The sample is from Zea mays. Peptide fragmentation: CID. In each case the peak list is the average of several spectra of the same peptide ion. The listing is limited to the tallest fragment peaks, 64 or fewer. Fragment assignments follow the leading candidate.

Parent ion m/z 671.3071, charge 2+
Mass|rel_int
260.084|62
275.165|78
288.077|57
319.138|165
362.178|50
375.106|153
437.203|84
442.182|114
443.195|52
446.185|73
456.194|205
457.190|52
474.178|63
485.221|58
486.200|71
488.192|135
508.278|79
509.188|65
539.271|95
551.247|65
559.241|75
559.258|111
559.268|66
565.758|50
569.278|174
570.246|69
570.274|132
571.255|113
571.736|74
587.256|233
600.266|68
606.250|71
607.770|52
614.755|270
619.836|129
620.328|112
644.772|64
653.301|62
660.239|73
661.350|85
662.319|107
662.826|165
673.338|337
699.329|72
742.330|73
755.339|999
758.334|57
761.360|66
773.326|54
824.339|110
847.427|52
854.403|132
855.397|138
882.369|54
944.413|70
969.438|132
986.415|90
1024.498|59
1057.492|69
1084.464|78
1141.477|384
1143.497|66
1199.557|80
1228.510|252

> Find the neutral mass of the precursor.
The value is 1340.600 Da, the product of (m/z − 1.00728) and 2.

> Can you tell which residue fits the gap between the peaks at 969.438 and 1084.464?
The gap comes to 115.026. The residue that fits is aspartate (D), residue mass 115.027.

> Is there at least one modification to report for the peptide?
No, none to report.

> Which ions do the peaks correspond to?
y2 319.138
y3 456.194
y4 569.278
y6 755.339
y7 854.403
y8 969.438
y8(2+) 485.221
y9 1084.464
y10 1141.477
y10(2+) 571.255
y11 1228.510
y11(2+) 614.755
b5 488.192
b6 587.256
b8 773.326
a6 559.268
int(SGD) 260.084
int(GDD) 288.077
int(SGDD) 375.106
int(GELH) 437.203
y3+i 457.190
y4+i 570.274
y7+i 855.397

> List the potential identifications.
LSGDDVGELHYH
Estimated probability: 0.99